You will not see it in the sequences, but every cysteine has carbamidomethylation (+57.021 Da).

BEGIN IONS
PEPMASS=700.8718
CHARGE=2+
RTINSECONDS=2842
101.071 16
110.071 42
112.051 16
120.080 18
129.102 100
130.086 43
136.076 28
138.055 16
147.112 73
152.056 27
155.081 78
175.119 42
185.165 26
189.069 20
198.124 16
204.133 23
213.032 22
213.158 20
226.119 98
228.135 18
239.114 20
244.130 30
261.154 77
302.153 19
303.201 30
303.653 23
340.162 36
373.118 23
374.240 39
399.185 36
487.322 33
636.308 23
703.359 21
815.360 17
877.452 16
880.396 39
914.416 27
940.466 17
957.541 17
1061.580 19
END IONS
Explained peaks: 129.102 (y1-H2O); 130.086 (y1-NH3); 147.112 (y1); 155.081 (b2); 185.165 (int. VL-CO); 198.124 (a3); 213.158 (int. VL); 226.119 (b3); 228.135 (int. LN); 244.130 (y2-NH3); 261.154 (y2); 340.162 (b4); 374.240 (y3); 487.322 (y4); 815.360 (b9); 914.416 (b10); 1061.580 (y10)
First choice: PGANSTTDAVLLNK - 0.99
Mods: none
Molecular formula: C59H101N17O22
Monoisotopic mass: 1399.7307 Da
Mass error: -1.2 ppm
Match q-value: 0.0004
From protein: Inositol 1,4,5-trisphosphate-gated calcium channel ITPR1 (ITPR1, Q14643)
Location: 78-91
Protein's organism: Homo sapiens
Order taken from the database: P1-G2, S5-A9

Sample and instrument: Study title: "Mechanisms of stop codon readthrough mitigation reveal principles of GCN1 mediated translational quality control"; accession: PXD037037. Organisms in this study: Caenorhabditis elegans and Homo sapiens. Proteins were subjected to digestion with trypsin. Note that the data were acquired on Q Exactive HF with HCD fragmentation.